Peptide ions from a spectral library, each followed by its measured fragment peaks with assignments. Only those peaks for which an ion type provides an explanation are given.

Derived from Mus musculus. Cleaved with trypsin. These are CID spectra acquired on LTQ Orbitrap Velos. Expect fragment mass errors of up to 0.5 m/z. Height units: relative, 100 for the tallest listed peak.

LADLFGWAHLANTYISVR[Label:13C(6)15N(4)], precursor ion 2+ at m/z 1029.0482
1183.71; 100 <y10>
933.61; 83 <y8>
1254.71; 71 <y11>
1184.65; 51 <y10 isotope>
1046.68; 48 <y9>
1255.76; 47 <y11 isotope>
862.58; 28 <y7>
879.68; 27 <y15 2+>
934.62; 26 <y8 isotope>
1497.83; 25 <y13>
1047.69; 22 <y9 isotope>
1124.68; 21 <b10>
1498.89; 19 <y13 isotope>
749.66; 17 <y13 2+>
823.16; 16 <y14 2+>
1440.85; 15 <y12>
748.51; 14 <y6>
1195.66; 12 <b11>
983.64; 11 <a9>
1441.94; 10 <y12 isotope>
863.63; 9 <y7 isotope>
936.97; 9 <y16 2+ or b17 2+>
874.63; 8 <b8>
994.60; 7 <b9-NH3>
1644.93; 7 <y14>
1196.72; 7 <b11 isotope>
371.27; 6 <y3>
647.52; 6 <y5>
1237.75; 5 <y11-NH3>
592.54; 5 <y10 2+>
1165.71; 5 <y10-H2O>
916.55; 5 <y8-NH3>
875.59; 5 <b8 isotope>
1645.98; 5 <y14 isotope>
856.47; 4 <b8-H2O>
Assignment confidence: 99%

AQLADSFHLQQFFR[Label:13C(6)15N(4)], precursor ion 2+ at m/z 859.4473
985.62; 100 <y7>
735.55; 45 <y5>
1334.77; 41 <y10>
760.37; 41 <y12 2+>
1219.68; 40 <y9>
1132.59; 32 <y8>
607.33; 32 <y4>
479.40; 20 <y3>
718.34; 20 <y5-NH3>
1335.71; 19 <y10 isotope>
1220.71; 17 <y9 isotope>
986.63; 17 <y7 isotope>
1405.78; 16 <y11>
870.48; 15 <b8>
823.98; 15 <y13 2+>
736.68; 15 <y5 isotope>
556.49; 12 <b10 2+>
313.28; 12 <b3>
608.24; 9 <y4 isotope>
367.38; 7 <b4-NH3>
1518.83; 7 <y12>
Assignment confidence: 99%

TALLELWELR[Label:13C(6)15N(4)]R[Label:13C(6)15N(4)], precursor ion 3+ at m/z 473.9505
624.53; 100 <y9 2+>
567.97; 31 <y8 2+>
511.64; 11 <y7 2+>
173.07; 7 <b2>
659.88; 5 <y10 2+>
145.08; 5 <a2>
416.79; 3 <y9 3+>
446.76; 3 <y6 2+>
286.29; 2 <b3>
Assignment confidence: 99%

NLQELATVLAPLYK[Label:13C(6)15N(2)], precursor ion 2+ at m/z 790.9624
528.39; 100 <y4>
712.62; 69 <y6>
1053.71; 68 <b10>
599.48; 67 <y5>
851.54; 38 <b8-H2O>
982.68; 37 <b9>
912.72; 35 <y8>
983.72; 33 <y9>
1035.71; 26 <b10-H2O>
1054.72; 23 <b10 isotope>
964.70; 22 <b9-H2O>
869.61; 19 <b8>
811.63; 19 <y7>
852.61; 13 <b8-H2O isotope>
1036.80; 12 <b10-H2O isotope>
669.47; 12 <b6>
581.46; 10 <y5-H2O or b5-NH3>
668.58; 10 <y12-H2O 2+>
652.51; 8 <b6-NH3>
753.60; 8 <b7-NH3>
598.44; 8 <b5>
870.71; 6 <b8 isotope>
713.55; 6 <y6 isotope>
677.68; 6 <y12 2+>
1096.90; 6 <y10>
913.66; 5 <y8 isotope>
600.53; 5 <y5 isotope>
1426.99; 5 <b13>
1225.79; 5 <y11>
485.31; 5 <b4>
318.35; 4 <y2>
529.38; 3 <y4 isotope>
1263.89; 3 <b12>
Assignment confidence: 99%

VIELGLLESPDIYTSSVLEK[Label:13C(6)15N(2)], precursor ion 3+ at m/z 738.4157
795.29; 100 <y14 2+>
625.43; 72 <b6>
867.65; 61 <b8>
934.71; 56 <y8>
674.15; 45 <y12 2+>
900.31; 42 <b17-H2O 2+>
786.13; 41 <y14-H2O 2+>
771.68; 38 <y7>
670.40; 35 <y6>
496.37; 24 <y4>
880.26; 22 <y16 2+>
626.54; 20 <b6 isotope>
583.48; 19 <y5>
1001.48; 17 <y18 2+>
868.52; 15 <b8 isotope>
1166.77; 15 <b11>
935.57; 15 <y8 isotope>
916.57; 14 <y8-H2O>
468.08; 13 <y8 2+>
954.81; 12 <b9>
607.42; 12 <b6-H2O>
512.39; 12 <b5>
Assignment confidence: 99%